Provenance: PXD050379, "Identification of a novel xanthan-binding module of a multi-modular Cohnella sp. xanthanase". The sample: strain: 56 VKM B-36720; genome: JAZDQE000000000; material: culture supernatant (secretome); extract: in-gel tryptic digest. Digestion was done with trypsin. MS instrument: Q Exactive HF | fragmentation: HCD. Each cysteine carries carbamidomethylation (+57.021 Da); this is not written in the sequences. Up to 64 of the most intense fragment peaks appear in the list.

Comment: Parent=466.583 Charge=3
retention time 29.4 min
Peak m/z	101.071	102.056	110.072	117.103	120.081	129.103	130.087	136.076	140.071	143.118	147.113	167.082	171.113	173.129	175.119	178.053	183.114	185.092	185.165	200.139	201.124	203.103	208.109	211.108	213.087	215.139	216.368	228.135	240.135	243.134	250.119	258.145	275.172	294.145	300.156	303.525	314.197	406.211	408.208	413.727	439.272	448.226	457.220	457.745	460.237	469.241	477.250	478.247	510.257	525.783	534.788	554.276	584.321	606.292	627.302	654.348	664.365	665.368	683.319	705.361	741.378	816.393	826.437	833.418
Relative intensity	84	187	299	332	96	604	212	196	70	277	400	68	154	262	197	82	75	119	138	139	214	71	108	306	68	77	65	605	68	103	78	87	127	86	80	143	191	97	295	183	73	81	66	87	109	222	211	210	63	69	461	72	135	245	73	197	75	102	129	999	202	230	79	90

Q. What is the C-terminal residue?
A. Lysine, i.e. K.

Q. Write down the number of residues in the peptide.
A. Number of residues: 12.

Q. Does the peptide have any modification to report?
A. None to report.

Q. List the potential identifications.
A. ETVLEAKDEVHK
Match confidence: secure

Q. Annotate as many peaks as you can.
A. 129.103 is y1-H2O, 534.788 is y9++, 147.113 is y1, 110.072 is imm(H), 469.241 is y8-H2O++, 130.087 is y1-NH3, 478.247 is y8++, 102.056 is a1, 413.727 is y7++, 584.321 is y10++, 826.437 is y7, 627.302 is y5, 554.276 is b5-H2O, 203.103 is a2, 525.783 is y9-H2O++, 213.087 is b2-H2O

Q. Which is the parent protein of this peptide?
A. Ribonuclease Y (rny, A0A3D9KKN5, Cohnella phaseoli), residues 58 to 69 (shared; other genes: 1).

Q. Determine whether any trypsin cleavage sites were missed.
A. Yes, 1; the enzyme did not cut after K7.

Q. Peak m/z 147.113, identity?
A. The signal at m/z 147.113 corresponds to y1, namely the last residue (K), charge 1+.